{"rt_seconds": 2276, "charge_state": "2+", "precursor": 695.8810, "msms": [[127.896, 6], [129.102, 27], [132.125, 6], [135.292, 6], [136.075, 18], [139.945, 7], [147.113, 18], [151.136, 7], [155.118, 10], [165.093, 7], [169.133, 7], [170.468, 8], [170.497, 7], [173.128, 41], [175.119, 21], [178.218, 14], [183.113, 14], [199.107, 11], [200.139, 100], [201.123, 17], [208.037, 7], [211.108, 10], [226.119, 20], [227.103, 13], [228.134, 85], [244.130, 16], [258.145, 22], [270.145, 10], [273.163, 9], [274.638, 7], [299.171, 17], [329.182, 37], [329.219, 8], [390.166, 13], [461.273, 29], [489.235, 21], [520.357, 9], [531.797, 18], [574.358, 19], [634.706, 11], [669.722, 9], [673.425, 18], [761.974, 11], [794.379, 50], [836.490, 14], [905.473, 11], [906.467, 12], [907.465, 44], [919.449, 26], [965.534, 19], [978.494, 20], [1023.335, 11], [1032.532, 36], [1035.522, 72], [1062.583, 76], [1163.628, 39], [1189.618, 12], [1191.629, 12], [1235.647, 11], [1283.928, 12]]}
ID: NITPEYVLSLNK, probability 99%
Elemental formula: C63H103N15O20; Precursor mass error: -2.1 ppm; Explained intensity: 54%; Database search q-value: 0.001; Protein: Candidate alpha,alpha-trehalase Glycoside hydrolase family 37 (Fjoh_1262, A5FKH1); Location: 155-166; Taxon: Flavobacterium johnsoniae; Observed mass: 1389.747 Da; Order not shown by the fragments: N1-I2, S9-N11
Peak annotations: y_1-18 at 129.102 | Y immonium at 136.075 | y_1 at 147.113 | internal-LS-28 at 173.128 | internal-LS-18 at 183.113 | internal-TP at 199.107 | a_2 at 200.139 | internal-LS at 201.123 | b_2-17 at 211.108 | internal-PE at 227.103 | b_2 at 228.134 | y_2-17 at 244.130 | b_3 at 329.182 | internal-PEY at 390.166 | y_4 at 461.273 | internal-PEYV at 489.235 | y_9^2+ at 531.797 | y_5 at 574.358 | y_6 at 673.425 | y_7 at 836.490 | y_8 at 965.534 | y_9 at 1062.583 | y_10 at 1163.628
Further peaks fit a co-eluting peptide: GVSIGAIGNYIGDR [z=2] - y_1 at 175.119 | y_7 at 794.379 | y_8 at 907.465 | y_10 at 1035.522 | y_12 at 1235.647

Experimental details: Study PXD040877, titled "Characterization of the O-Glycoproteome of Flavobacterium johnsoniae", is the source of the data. Taxonomy: Flavobacterium johnsoniae UW101. Sample conditions: strain: UW101; extract: SDS-PAGE gel bands, trypsin digest. For digestion, trypsin was used. Source instrument: Orbitrap Fusion Lumos.